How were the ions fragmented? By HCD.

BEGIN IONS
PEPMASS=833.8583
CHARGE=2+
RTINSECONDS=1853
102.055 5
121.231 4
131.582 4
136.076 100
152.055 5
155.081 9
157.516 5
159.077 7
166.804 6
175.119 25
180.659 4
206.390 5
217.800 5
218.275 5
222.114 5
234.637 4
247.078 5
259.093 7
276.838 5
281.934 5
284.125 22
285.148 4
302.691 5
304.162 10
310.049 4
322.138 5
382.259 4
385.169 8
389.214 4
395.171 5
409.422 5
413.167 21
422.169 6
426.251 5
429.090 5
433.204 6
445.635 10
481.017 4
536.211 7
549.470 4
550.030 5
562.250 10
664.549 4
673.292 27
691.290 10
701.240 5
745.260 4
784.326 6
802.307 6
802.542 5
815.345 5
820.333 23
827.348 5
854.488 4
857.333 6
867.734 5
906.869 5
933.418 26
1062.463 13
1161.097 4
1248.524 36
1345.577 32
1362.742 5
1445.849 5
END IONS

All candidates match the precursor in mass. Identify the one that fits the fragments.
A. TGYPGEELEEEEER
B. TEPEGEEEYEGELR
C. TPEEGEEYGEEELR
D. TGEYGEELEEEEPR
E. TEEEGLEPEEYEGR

Answer: A

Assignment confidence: 0.99
Explained peaks: 136.076 imm Y; 1248.524 y10; 1345.577 y11; 673.292 y11^2+; 933.418 y7; 175.119 y1; 820.333 y6; 284.125 int. PGE; 413.167 int. PGEE; 1062.463 y8; 562.250 y4; 691.290 y5; 304.162 y2; 155.081 int. PG; 259.093 int. EE; 159.077 b2; 433.204 y3; 102.055 imm E; 322.138 b3